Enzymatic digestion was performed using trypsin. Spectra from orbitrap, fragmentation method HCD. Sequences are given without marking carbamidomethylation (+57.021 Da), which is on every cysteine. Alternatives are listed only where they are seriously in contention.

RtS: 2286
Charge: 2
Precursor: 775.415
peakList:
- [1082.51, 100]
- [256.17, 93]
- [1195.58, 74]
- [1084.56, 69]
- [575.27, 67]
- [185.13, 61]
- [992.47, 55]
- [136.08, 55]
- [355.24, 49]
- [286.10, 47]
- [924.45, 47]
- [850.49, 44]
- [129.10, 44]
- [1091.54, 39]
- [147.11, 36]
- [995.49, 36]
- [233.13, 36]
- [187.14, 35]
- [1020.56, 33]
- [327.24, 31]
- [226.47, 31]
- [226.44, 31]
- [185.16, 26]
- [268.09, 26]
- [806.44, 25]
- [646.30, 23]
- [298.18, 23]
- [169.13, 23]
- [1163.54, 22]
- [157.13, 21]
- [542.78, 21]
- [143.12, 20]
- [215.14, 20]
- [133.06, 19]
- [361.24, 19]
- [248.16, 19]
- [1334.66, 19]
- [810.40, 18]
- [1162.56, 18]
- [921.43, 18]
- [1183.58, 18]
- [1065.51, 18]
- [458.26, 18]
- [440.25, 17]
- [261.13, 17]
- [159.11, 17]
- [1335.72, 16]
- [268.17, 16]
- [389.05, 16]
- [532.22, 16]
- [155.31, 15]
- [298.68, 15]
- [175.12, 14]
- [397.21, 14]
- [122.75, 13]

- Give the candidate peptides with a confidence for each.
  ALAVLSANGGDIASYK, 0.99

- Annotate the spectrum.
  1082.51: y11
256.17: b3
1195.58: y12
185.13: b2
136.08: immonium Y
355.24: b4
924.45: y9
129.10: y1-H2O
147.11: y1
995.49: y10
327.24: a4
157.13: a2
810.40: y8
397.21: y3
Probable co-eluting peptide: TLTAAVAQFAPSEDK, 2+, precursor 774.90. Ions: b2 215.14, b5 458.26, y5 575.27, y8 921.43, y9 992.47, y10 1091.54, y13 1334.66